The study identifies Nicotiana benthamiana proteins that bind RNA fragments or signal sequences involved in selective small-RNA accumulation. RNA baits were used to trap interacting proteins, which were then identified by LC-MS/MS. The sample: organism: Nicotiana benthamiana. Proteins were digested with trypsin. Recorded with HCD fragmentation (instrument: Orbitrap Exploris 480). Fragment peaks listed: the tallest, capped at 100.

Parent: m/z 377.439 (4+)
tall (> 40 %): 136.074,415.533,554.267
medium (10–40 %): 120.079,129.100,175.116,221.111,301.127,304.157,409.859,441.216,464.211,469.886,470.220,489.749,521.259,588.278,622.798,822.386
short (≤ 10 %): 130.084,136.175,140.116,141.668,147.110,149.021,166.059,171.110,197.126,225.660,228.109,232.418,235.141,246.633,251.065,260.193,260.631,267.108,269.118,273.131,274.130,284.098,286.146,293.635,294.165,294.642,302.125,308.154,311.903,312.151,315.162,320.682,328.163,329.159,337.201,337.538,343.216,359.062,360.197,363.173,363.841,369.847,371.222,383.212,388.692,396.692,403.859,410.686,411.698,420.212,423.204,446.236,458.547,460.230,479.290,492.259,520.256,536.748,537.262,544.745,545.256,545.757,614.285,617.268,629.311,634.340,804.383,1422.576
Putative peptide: VYHERPHFHER
Conf.: almost certain, 99%
Theoretical neutral mass: 1505.7276 Da; Share of listed intensity explained: 66%; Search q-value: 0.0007; Measured neutral mass: 1505.727 Da; Order taken from the database: none
Fragment ions:
- Imm-F, 120.079
- Imm-Y, 136.074
- y1, 175.116
- y3(2+), 221.111
- a2, 235.141
- internal YH-CO, 273.131
- y2-H2O, 286.146
- y4(2+), 294.642
- internal YH, 301.127
- y2, 304.157
- y9(4+), 311.903
- y9(4+)+i, 312.151
- y5(2+), 363.173
- y8(3+), 369.847
- y6(2+), 411.698
- y9(3+), 415.533
- y3-H2O, 423.204
- y3, 441.216
- b7(2+), 460.230
- y10(3+), 469.886
- y10(3+)+i, 470.220
- y7(2+), 489.749
- internal HERP, 520.256
- y8-H2O(2+), 545.256
- y8-NH3(2+), 545.757
- y8(2+), 554.267
- y4, 588.278
- y9-NH3(2+), 614.285
- y9(2+), 622.798
- y6-H2O, 804.383
- y6, 822.386